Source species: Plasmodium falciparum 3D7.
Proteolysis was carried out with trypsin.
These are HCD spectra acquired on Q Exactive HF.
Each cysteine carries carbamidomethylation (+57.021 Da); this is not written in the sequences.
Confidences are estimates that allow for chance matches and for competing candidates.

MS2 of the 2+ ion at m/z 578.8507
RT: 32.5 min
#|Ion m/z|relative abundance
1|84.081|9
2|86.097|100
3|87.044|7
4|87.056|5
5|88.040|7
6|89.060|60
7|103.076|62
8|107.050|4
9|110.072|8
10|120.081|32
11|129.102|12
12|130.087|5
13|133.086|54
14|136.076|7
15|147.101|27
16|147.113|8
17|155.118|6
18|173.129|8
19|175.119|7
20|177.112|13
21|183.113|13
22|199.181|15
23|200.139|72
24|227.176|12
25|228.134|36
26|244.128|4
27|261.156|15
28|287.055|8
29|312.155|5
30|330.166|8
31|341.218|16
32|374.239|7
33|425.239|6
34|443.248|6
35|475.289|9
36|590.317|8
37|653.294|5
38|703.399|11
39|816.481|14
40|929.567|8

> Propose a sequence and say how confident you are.
NLIILDTLNK (99%)

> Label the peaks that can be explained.
Imm-K-NH3	84.08
Imm-L/I	86.10
a1+	87.06
Imm-D	88.04
y1-H2O+	129.10
y1-NH3+	130.09
y1+	147.11
int LI-CO	199.18
a2+	200.14
int LI	227.18
b2+	228.13
y2-NH3+	244.13
y2+	261.16
int LDT-H2O	312.16
int LDT	330.17
b3+	341.22
y3+	374.24
int ILDT	443.25
y4+	475.29
y5+	590.32
y6+	703.40
y7+	816.48
y8+	929.57

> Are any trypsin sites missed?
The peptide contains none.

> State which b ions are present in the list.
b2 and b3.